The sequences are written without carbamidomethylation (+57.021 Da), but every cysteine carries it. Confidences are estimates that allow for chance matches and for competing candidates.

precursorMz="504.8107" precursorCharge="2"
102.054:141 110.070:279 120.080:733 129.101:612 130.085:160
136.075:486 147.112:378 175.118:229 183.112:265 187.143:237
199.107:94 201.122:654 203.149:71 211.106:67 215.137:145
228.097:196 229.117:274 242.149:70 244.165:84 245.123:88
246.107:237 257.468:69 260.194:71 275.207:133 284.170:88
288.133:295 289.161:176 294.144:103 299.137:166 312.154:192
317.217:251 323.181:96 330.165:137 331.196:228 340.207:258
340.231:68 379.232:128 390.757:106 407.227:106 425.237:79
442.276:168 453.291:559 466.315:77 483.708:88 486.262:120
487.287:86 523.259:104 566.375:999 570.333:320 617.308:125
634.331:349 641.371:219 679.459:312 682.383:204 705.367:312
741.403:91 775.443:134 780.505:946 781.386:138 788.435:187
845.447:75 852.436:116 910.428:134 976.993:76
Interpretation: EVTIILHR[Dimethyl]
ID confidence: 0.85
Other contenders: none of these (0.15)
Mods: dimethylation on R8
Elemental formula: C46H81N13O12
Precursor error: -5.9 ppm
Intensity explained: 37%
Cleavages seen: 6 of 7
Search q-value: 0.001
Species: Flavobacterium johnsoniae
Observed mass: 1007.607 Da
Explained peaks: a1 = 102.054, imm. H = 110.070, a2 = 201.122, y1 = 203.149, b2-H2O = 211.106, b2 = 229.117, b3-H2O = 312.154, y2-NH3 = 323.181, b3 = 330.165, y2 = 340.207, y5++ = 340.231, y6++ = 390.757, b4-H2O = 425.237, y3 = 453.291, y4 = 566.375, y5 = 679.459, y6 = 780.505

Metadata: Organism of origin: Flavobacterium johnsoniae UW101. Recorded for this sample: strain: UW101; material: soluble fraction; extract: SDS-PAGE gel bands, trypsin digest. enzyme=trypsin. Instrument = Orbitrap Fusion Lumos.